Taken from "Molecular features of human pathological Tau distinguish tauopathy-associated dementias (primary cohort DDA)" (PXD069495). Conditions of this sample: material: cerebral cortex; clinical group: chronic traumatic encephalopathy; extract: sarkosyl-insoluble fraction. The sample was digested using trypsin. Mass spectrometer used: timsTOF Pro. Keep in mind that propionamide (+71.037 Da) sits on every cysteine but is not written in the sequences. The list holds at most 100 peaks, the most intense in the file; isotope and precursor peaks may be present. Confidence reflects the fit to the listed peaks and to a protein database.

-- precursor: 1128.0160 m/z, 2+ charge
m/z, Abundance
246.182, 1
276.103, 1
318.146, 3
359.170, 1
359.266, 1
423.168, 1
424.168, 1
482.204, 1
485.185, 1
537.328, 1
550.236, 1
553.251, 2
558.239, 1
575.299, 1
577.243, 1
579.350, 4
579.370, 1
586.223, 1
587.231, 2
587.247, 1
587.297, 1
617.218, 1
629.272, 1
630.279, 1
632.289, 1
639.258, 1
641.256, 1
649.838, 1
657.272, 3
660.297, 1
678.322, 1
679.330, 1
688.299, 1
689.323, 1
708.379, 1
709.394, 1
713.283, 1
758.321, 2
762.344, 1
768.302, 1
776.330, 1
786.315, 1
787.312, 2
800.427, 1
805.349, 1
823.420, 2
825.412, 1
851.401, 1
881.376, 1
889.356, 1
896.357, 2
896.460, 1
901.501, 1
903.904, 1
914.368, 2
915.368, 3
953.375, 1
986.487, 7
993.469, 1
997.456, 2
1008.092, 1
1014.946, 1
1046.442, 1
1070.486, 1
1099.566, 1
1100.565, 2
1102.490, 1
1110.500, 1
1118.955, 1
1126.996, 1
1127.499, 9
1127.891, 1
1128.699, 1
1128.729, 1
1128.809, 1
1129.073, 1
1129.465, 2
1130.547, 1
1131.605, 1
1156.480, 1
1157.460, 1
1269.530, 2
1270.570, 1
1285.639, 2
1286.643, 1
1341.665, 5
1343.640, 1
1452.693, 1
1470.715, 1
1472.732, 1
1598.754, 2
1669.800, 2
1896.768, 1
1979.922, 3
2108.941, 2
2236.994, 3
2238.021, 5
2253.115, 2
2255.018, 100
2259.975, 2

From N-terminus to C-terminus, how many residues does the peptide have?
19 amino acid residues.

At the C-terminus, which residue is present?
K = lysine.

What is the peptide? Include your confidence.
- TCFYAEQGGQIYDEGYLVK - 99%

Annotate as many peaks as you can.
246.182 [y2 +VK] | 359.266 [y3 +L] | 579.350 [y5 +GY] | 708.379 [y6 +E] | 823.420 [y7 +D] | 986.487 [y8 +Y] | 1099.566 [y9 +I] | 1341.665 [y12 +GGQ] | 1598.754 [y14 +EQ] | 1669.800 [y15 +A] | 1979.922 [y17 +FY] | 276.103 [b2 +TC] | 423.168 [b3 +F] | 586.223 [b4 +Y] | 657.272 [b5 +A] | 786.315 [b6 +E] | 914.368 [b7 +Q] | 1156.480 [b10 +GGQ] | 1269.530 [b11 +I] | 1896.768 [b16] | 2108.941 [b18 +LV] | 1452.693 [y13-NH3] | 639.258 [b5-H2O] | 768.302 [b6-H2O] | 896.357 [b7-H2O] | 953.375 [b8-H2O] | 558.239 [a4] | 629.272 [a5] | 758.321 [a6] | 2255.018 [p] | 485.185 [internal CFY] | 630.279 [a5 13C]

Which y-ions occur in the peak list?
y2, y3, y5, y6, y7, y8, y9, y12, y14, y15 and y17.